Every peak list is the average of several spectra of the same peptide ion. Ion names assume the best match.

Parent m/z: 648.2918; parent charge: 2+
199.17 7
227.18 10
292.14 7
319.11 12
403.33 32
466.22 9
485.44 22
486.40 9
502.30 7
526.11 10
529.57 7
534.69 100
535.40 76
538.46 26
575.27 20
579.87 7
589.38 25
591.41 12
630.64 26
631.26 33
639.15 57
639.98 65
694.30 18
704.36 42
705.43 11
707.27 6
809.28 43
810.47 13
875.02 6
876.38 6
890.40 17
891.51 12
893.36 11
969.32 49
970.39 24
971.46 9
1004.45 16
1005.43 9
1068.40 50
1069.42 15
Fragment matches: 403.33: y3 | 502.30: y4 | 589.38: y5 | 704.36: y6 | 890.40: y7 | 1004.45: y8 | 538.46: y9(2+) | 292.14: b3 | 707.27: b6 | 893.36: b8 | 575.27: b5-NH3 | 876.38: b8-NH3 | 639.15: parent-H2O(2+) | 705.43: y6 13C | 891.51: y7 13C | 1005.43: y8 13C
Leading candidate: GYANWDSVNNR, probability 0.99
Mods: none
Molecular formula: C55H78N18O19
Calculated monoisotopic mass: 1294.5691 Da
Order not fixed by the main ion series: G1-Y2, N9-R11

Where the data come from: The material is from Plasmodium falciparum. Fragmentation | CID. Low-resolution MS/MS; allow 0.5 m/z on fragment masses.